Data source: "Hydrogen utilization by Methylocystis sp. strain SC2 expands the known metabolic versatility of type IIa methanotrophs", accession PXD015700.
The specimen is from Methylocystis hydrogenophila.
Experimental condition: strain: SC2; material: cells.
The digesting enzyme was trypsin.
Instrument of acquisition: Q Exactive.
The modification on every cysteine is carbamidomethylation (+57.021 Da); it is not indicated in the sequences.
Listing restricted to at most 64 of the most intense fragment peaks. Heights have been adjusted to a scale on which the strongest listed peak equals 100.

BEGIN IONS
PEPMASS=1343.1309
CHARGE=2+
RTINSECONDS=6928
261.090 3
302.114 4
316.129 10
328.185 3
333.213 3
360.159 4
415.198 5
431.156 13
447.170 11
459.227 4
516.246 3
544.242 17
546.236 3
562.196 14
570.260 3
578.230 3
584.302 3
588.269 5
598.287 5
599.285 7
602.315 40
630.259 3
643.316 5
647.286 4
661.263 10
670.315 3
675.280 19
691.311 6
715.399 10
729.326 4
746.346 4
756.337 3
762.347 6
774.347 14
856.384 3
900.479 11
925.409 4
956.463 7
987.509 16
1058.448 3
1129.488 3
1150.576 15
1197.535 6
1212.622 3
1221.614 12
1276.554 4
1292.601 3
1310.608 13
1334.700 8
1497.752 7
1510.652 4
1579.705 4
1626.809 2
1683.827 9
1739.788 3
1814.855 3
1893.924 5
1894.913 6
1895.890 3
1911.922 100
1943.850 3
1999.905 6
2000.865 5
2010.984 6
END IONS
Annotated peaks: 333.213 y3, 602.315 y6, 715.399 y7, 900.479 y9, 987.509 y10, 1150.576 y11, 1221.614 y12, 1334.700 y13, 1497.752 y14, 1626.809 y15, 1683.827 y16, 1814.855 y17, 1911.922 y18, 956.463 y18++, 2010.984 y19, 415.198 b3, 544.242 b4, 675.280 b5, 774.347 b6, 584.302 y6-H2O, 1893.924 y18-H2O, 1894.913 y18-NH3, 756.337 b6-H2O, 516.246 a4, 647.286 a5, 261.090 int EM, 302.114 int DW, 316.129 int WE, 360.159 int EMV, 431.156 int DWE, 447.170 int WEM, 546.236 int WEMV, 562.196 int DWEM, 578.230 int PMGEY, 691.311 int PMGEYL
Hits:
#1 LDWEMVPMGEYLAYSGQLPGDSVK - near certain, 99%
Mods: none; Elemental formula: C121H181N27O38S2; Monoisotopic mass: 2684.2502 Da; Intensity explained: 75%; Observed mass: 2684.247 Da